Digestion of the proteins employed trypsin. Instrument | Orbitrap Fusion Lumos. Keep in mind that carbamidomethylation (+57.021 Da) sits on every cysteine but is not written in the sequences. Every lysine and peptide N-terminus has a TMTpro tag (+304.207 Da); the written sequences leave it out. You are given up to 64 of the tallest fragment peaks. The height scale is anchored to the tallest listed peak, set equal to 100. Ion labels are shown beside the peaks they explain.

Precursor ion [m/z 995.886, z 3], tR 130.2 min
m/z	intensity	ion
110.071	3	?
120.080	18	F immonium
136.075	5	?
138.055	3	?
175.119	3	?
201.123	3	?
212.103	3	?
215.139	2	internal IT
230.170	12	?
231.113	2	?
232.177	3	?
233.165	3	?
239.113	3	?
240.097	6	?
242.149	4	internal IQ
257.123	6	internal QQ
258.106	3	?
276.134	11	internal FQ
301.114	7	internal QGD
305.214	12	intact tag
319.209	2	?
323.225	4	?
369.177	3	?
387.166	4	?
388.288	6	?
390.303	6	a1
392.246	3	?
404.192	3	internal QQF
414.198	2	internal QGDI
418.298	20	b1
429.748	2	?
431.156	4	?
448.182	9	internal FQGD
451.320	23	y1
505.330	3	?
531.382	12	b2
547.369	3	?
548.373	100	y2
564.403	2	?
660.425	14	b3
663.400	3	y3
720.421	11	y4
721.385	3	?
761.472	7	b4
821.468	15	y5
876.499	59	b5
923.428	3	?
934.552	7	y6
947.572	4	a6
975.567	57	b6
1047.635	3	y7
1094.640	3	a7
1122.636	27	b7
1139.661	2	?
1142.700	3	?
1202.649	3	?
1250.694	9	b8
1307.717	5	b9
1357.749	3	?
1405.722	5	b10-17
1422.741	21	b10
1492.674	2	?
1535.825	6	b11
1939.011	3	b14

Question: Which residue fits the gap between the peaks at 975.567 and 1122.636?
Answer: Measured gap 147.069 versus residue mass 147.068: a match to phenylalanine (F).

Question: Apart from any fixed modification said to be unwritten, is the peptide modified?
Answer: None.

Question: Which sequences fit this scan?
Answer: ILETDVFQGDIQQFLITGDPK
Certainty: 99%

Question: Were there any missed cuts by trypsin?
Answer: Zero.

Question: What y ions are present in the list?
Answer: y1, y2, y3, y4, y5, y6 and y7.